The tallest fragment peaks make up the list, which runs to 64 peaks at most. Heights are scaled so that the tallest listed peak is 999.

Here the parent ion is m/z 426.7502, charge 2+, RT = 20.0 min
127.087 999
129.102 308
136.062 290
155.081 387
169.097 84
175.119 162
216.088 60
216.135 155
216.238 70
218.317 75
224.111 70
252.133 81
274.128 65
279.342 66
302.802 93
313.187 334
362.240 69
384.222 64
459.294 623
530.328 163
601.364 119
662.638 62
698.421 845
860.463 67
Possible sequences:
* GPPAAPSKK | high, 99%
Modifications: none; Formula: C38H65N11O11; Calculated mass: 851.4865 Da; Share of listed intensity explained: 80%; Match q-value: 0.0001; Measured neutral mass: 851.486 Da; Specificity: one end was not made by the enzyme
Fragment matches:
mz,ion
127.087,a2
129.102,y1-H2O
155.081,b2
169.097,int. PA
216.135,int. SK
252.133,b3
313.187,int. PSK
362.240,y3
384.222,int. APSK
459.294,y4
530.328,y5
601.364,y6
698.421,y7

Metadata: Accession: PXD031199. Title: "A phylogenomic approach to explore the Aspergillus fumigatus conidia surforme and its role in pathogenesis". Protease for the digest: trypsin. Tandem mass spectra were obtained on Q Exactive HF.